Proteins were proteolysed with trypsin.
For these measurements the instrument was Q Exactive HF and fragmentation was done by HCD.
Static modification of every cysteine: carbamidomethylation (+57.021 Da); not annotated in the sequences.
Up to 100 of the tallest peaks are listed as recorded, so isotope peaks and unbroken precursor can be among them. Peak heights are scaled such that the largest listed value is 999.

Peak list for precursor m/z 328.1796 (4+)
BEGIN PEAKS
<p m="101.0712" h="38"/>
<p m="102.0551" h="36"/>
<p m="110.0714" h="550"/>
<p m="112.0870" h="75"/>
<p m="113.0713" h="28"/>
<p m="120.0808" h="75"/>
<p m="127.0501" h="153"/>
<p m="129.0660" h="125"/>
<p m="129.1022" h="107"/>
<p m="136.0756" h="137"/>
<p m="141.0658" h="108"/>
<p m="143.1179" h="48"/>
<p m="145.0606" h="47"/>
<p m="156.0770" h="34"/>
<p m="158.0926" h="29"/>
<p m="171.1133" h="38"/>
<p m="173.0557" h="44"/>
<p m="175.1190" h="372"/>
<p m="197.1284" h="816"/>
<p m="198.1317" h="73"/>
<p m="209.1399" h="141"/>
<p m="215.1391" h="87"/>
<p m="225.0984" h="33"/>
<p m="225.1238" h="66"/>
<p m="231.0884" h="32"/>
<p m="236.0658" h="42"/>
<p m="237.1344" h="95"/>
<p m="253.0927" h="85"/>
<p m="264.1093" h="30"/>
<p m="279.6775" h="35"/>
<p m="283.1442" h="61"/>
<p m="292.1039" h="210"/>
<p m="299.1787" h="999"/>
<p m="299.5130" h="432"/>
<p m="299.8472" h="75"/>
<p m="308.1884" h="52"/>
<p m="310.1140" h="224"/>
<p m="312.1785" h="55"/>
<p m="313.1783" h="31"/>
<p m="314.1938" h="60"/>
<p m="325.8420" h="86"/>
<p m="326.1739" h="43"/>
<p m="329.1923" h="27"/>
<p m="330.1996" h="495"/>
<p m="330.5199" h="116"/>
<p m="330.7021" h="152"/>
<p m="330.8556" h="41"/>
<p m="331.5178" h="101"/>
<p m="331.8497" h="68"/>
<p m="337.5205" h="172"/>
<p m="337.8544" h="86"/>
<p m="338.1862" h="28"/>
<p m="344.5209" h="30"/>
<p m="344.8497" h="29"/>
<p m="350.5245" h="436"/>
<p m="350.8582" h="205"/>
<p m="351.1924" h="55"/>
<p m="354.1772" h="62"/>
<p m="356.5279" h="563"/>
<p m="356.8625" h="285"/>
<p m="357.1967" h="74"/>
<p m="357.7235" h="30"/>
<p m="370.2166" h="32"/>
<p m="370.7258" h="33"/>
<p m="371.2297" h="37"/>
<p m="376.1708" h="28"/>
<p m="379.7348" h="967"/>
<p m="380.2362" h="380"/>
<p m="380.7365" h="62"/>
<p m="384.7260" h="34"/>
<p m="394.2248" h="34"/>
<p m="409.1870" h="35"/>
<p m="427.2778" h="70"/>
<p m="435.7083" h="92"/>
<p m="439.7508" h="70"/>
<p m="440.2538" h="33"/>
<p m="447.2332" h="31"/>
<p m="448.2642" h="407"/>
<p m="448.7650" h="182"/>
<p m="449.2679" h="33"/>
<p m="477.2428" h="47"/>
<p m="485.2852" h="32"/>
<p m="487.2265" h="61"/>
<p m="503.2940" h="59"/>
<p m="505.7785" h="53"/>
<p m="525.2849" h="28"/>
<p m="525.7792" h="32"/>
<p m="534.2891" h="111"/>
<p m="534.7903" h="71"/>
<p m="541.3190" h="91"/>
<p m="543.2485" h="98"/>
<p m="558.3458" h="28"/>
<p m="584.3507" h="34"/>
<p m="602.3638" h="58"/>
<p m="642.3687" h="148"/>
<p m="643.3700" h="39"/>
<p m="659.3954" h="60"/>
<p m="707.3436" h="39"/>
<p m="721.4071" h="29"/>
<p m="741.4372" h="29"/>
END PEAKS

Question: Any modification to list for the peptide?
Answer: No modification to report.

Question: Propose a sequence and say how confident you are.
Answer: ELGDHVTNLRR - 0.99

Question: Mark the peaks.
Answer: 102.0551: a1 | 110.0714: H immonium | 112.0870: R-NH3 immonium | 143.1179: int LG-CO | 145.0606: int GD-CO | 158.0926: y1-NH3 | 171.1133: int LG | 173.0557: int GD | 175.1190: y1 | 209.1399: int HV-CO | 215.1391: a2 | 225.0984: int DH-CO | 225.1238: b2-H2O | 237.1344: int HV | 253.0927: int DH | 279.6775: y4^2 | 299.1787: y7^3 | 299.5130: y7^3+i | 299.8472: y7^3+2i | 310.1140: int GDH | 314.1938: y2-NH3 | 330.1996: y5^2 | 330.7021: y5^2+i | 337.5205: y8^3 | 337.8544: y8^3+i | 338.1862: y8^3+2i | 356.5279: y9^3 | 356.8625: y9^3+i | 357.1967: y9^3+2i | 370.7258: y6-H2O^2 | 379.7348: y6^2 | 380.2362: y6^2+i | 380.7365: y6^2+2i | 394.2248: y10^3 | 427.2778: y3-NH3 | 439.7508: y7-NH3^2 | 440.2538: y7-NH3^2+i | 448.2642: y7^2 | 448.7650: y7^2+i | 449.2679: y7^2+2i | 485.2852: int TNLR | 505.7785: y8^2 | 525.2849: y9-H2O^2 | 525.7792: y9-NH3^2 | 534.2891: y9^2 | 534.7903: y9^2+i | 541.3190: y4-NH3 | 558.3458: y4 | 642.3687: y5-NH3 | 643.3700: y5-NH3+i | 659.3954: y5 | 741.4372: y6-NH3

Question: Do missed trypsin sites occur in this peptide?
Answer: Missed cleavage count: 1; located after R10.